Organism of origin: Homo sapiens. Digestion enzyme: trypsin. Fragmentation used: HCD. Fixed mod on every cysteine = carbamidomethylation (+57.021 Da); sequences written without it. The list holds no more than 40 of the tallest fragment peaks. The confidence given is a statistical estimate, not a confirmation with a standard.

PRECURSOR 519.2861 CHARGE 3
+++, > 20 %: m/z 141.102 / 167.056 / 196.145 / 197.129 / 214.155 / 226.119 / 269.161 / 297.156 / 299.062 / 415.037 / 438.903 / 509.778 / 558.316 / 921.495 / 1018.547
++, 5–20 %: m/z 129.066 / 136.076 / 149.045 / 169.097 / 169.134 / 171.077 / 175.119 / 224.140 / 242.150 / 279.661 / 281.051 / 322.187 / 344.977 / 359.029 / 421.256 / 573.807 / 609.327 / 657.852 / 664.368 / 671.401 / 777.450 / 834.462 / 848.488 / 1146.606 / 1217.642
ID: QLPAGAPSYIHVFR, probability 0.99
Calculated monoisotopic mass: 1554.8307 Da | Intensity explained: 64% | Bond coverage: 11 of 13 | Neutral mass: 1554.836 Da | Order not shown by the fragments: Q1-L2, G5-A6
Ions assigned: {"internal AG": 129.066, "Imm-Y": 136.076, "internal PA-CO": 141.102, "internal PA": 169.097, "y1": 175.119, "a2": 214.155, "b2-H2O": 224.140, "internal PAG": 226.119, "b2": 242.150, "y4^2": 279.661, "internal PAGA": 297.156, "y2": 322.187, "y3": 421.256, "y12^3": 438.903, "y8^2": 509.778, "y4": 558.316, "y10^2": 573.807, "y11^2": 609.327, "y12^2": 657.852, "y5": 671.401, "y6": 834.462, "y7": 921.495, "y8": 1018.547, "y10": 1146.606, "y11": 1217.642}